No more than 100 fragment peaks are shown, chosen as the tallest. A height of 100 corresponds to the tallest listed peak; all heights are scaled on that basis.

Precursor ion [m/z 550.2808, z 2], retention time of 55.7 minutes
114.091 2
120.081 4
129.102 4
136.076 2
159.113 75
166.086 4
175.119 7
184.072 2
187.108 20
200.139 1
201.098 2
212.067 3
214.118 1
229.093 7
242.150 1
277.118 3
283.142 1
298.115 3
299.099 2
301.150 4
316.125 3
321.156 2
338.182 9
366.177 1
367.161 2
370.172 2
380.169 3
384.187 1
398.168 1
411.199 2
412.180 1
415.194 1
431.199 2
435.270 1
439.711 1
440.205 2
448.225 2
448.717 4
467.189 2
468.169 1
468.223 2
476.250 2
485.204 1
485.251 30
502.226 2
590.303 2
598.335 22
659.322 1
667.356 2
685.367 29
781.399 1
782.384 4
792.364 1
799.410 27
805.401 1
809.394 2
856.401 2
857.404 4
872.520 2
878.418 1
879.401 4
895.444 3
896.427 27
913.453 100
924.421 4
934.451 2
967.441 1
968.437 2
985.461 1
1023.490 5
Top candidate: SVNNSIFYR (confidence 99%)
Calculated mass: 1098.5458 Da
Error: +1.1 ppm
Intensity explained: 83%
Cleavages seen: 7 of 8
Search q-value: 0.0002
Protein match: Pre-mRNA-splicing factor ATP-dependent RNA helicase DHX16 (DHX16, O60231)
Protein's organism: Homo sapiens
Measured neutral mass: 1098.547 Da
Fragment ions: 175.12: y1+ | 338.18: y2+ | 485.25: y3+ | 598.34: y4+ | 685.37: y5+ | 799.41: y6+ | 913.45: y7+ | 187.11: b2+ | 301.15: b3+ | 415.19: b4+ | 502.23: b5+ | 321.16: y2-NH3+ | 468.22: y3-NH3+ | 667.36: y5-H2O+ | 781.40: y6-H2O+ | 782.38: y6-NH3+ | 895.44: y7-H2O+ | 896.43: y7-NH3+ | 448.23: y7-H2O++ | 448.72: y7-NH3++ | 283.14: b3-H2O+ | 398.17: b4-NH3+ | 485.20: b5-NH3+ | 159.11: a2+ | 201.10: int NN-CO | 214.12: int VN | 229.09: int NN | 298.12: int NNS-H2O | 316.13: int NNS | 120.08: F immonium | 136.08: Y immonium

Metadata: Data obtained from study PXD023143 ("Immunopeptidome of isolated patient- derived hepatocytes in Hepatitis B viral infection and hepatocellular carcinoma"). The specimen is from Homo sapiens. Sample conditions: extract: HLA-I bound peptides (immunoprecipitation). The samples were not digested with a protease. Instrument: Orbitrap Fusion Lumos, HCD.